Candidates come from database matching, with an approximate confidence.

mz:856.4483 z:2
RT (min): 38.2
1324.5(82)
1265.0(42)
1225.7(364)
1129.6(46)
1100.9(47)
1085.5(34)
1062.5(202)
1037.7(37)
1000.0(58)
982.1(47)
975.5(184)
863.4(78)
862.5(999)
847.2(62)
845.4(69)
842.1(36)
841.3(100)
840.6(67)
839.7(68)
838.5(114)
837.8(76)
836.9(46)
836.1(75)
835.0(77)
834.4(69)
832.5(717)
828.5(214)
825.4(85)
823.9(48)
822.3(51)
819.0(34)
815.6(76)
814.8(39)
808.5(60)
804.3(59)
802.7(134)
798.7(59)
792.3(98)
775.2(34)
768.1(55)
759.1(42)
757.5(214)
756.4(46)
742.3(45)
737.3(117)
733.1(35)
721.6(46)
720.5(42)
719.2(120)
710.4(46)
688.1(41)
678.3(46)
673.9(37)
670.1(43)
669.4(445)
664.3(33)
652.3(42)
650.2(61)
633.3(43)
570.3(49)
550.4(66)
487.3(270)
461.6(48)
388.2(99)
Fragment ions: b3 388.2, b4 487.3, y3 550.4, b5-17 633.3, b5 650.2, y4 664.3, b6-18 719.2, b6 737.3, b7-18 832.5, y6-17 845.4, y6 862.5, y6 iso1 863.4, y7 975.5, y8 1062.5, y9 1225.7, y10 1324.5
Peptide candidates:
1. NC(+57.02)LVYSIPTNSSK(+229.16) | confident
Modified residues: carbamidomethylation on C2 and a TMT 6/10/11-plex tag on K13
Monoisotopic mass: 1710.8814 Da
Matched intensity: 51%
Order not shown by the fragments: N1-L3, P8-T9, S11-K13

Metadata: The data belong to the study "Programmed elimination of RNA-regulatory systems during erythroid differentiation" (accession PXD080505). Species in the dataset: Homo sapiens and Mus musculus. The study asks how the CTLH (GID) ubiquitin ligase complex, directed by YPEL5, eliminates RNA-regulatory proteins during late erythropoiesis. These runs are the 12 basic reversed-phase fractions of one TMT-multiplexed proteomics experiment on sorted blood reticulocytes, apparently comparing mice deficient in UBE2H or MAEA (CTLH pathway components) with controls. Recorded for this sample: material: sorted blood reticulocytes; method: TMT multiplexed, SPS-MS3 with FAIMS; fraction: BPRP fraction 03. Protease for the digest: trypsin. Fragmentation by CID. MS2 resolution: low (0.5 m/z tolerance).